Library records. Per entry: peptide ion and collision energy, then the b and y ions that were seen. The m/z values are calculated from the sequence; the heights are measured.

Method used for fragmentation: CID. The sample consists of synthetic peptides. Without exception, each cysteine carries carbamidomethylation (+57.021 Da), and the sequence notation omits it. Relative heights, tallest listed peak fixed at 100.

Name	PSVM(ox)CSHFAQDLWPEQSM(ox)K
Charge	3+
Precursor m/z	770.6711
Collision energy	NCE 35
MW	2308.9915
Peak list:
  (255.1230 1) y4++
  (284.1605 1) b3+
  (294.1482 1) y2+
  (368.1707 4) y6++
  (381.1802 2) y3+
  (408.1624 3) b7++
  (431.1959 2) b4+
  (461.2104 4) y7++
  (481.6966 5) b8++
  (509.2388 5) y4+
  (517.2151 4) b9++
  (517.7524 2) y8++
  (575.2659 3) y9++
  (581.2444 10) b10++
  (591.2265 2) b5+
  (638.2814 3) y5+
  (638.7579 47) b11++
  (639.2952 36) y10++
  (678.2585 4) b6+
  (695.2999 50) b12++
  (735.3342 100) y6+
  (748.3480 6) y12++
  (788.3396 29) b13++
  (815.3174 5) b7+
  (816.8774 6) y13++
  (836.8660 3) b14++
  (860.3934 2) y14++
  (901.3873 2) b15++
  (921.4135 35) y7+
  (940.4088 3) y15++
  (962.3859 4) b8+
  (965.4166 3) b16++
  (1008.9326 1) b17++
  (1013.9265 2) y16++
  (1033.4230 5) b9+
  (1034.4976 11) y8+
  (1063.4607 6) y17++
  (1106.9767 4) y18++
  (1149.5245 6) y9+
  (1161.4816 2) b10+
  (1276.5085 2) b11+
  (1277.5830 3) y10+
  (1348.6201 2) y11+
  (1389.5925 4) b12+
  (1495.6886 1) y12+
  (1575.6719 2) b13+
  (1801.7672 1) b15+
END

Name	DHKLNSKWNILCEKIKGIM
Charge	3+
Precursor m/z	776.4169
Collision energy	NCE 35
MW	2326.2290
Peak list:
  (253.0931 19) b2+
  (263.1424 8) y2+
  (281.1751 9) y5++
  (320.1638 2) y3+
  (345.2226 3) y6++
  (348.1772 5) b6++
  (381.1881 13) b3+
  (412.2247 7) b7++
  (448.2588 13) y4+
  (494.2722 15) b4+
  (505.2643 14) b8++
  (546.3012 23) y9++
  (561.3429 24) y5+
  (562.2858 11) b9++
  (608.3151 13) b5+
  (618.8278 36) b10++
  (675.3699 43) b11++
  (689.4379 34) y6+
  (695.3471 16) b6+
  (752.9044 14) y12++
  (755.3852 22) b12++
  (818.4804 26) y7+
  (823.4421 15) b7+
  (860.4678 24) y14++
  (883.9540 16) b14++
  (917.4893 42) y15++
  (940.4960 35) b15++
  (974.0314 50) y16++
  (978.5111 48) y8+
  (1004.5435 27) b16++
  (1009.5214 6) b8+
  (1033.0542 11) b17++
  (1038.0789 100) y17++
  (1089.5962 46) b18++
  (1091.5951 29) y9+
  (1106.6083 8) y18++
  (1123.5643 3) b9+
  (1204.6792 4) y10+
  (1236.6484 4) b10+
  (1318.7222 2) y11+
  (1349.7324 1) b11+
  (1504.8015 4) y12+
  (1509.7631 1) b12+
END

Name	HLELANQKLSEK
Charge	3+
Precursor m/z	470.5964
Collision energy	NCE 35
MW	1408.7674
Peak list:
  (147.1128 14) y1+
  (247.1421 1) b4++
  (251.1503 55) b2+
  (276.1554 7) y2+
  (282.6606 7) b5++
  (339.6821 7) b6++
  (363.1874 33) y3+
  (366.7162 5) y6++
  (380.1928 17) b3+
  (403.7114 7) b7++
  (423.7376 17) y7++
  (459.2562 33) y8++
  (476.2715 26) y4+
  (493.2769 48) b4+
  (515.7982 41) y9++
  (524.3009 19) b9++
  (564.3140 50) b5+
  (567.8170 10) b10++
  (580.3195 90) y10++
  (604.3665 32) y5+
  (632.3383 40) b11++
  (636.8615 100) y11++
  (678.3569 23) b6+
  (732.4250 11) y6+
  (806.4155 29) b7+
  (846.4680 9) y7+
  (917.5051 8) y8+
  (934.5105 4) b8+
  (1030.5891 2) y9+
  (1047.5946 1) b9+
  (1134.6266 1) b10+
END

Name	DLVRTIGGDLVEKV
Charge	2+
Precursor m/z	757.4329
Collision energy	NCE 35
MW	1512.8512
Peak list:
  (229.1183 3) b2+
  (246.1812 10) y2+
  (328.1867 1) b3+
  (375.2238 12) y3+
  (378.2242 1) b7++
  (380.2160 1) y7++
  (406.7349 1) b8++
  (464.2484 2) b9++
  (465.2687 1) y9++
  (474.2922 5) y4+
  (484.2878 5) b4+
  (520.7904 4) b10++
  (570.3246 2) b11++
  (585.3355 5) b5+
  (587.3763 27) y5+
  (593.8431 2) y11++
  (634.8459 2) b12++
  (643.3774 4) y12++
  (698.4196 20) b6+
  (698.8934 20) b13++
  (699.9194 47) y13++
  (702.4033 2) y6+
  (755.4410 1) b7+
  (759.4247 1) y7+
  (812.4625 9) b8+
  (816.4462 8) y8+
  (927.4894 75) b9+
  (929.5302 4) y9+
  (1030.5779 5) y10+
  (1040.5735 44) b10+
  (1139.6418 100) b11+
  (1186.6790 2) y11+
  (1268.6844 100) b12+
  (1285.7474 2) y12+
  (1396.7794 1) b13+
  (1398.8315 1) y13+
END

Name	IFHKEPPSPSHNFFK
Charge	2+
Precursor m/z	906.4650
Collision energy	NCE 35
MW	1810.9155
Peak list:
  (261.1598 1) b2+
  (294.1812 1) y2+
  (398.2187 12) b3+
  (425.2345 1) b7++
  (441.2496 1) y3+
  (482.2378 1) y8++
  (517.2769 1) b9++
  (526.3137 14) b4+
  (555.2925 2) y4+
  (579.2905 1) y10++
  (629.3224 1) b11++
  (655.3562 51) b5+
  (686.3439 1) b12++
  (692.3515 3) y5+
  (707.8593 3) y12++
  (752.4090 3) b6+
  (759.8781 7) b13++
  (776.3888 23) y13++
  (779.3835 1) y6+
  (833.4122 16) b14++
  (849.4617 5) b7+
  (849.9230 5) y14++
  (876.4363 9) y7+
  (936.4938 3) b8+
  (963.4683 4) y8+
  (1033.5465 1) b9+
  (1060.5210 4) y9+
  (1120.5786 1) b10+
  (1157.5739 100) y10+
  (1257.6375 1) b11+
  (1286.6165 15) y11+
  (1371.6804 1) b12+
  (1414.7114 7) y12+
  (1518.7488 1) b13+
  (1551.7703 2) y13+
  (1665.8173 1) b14+
END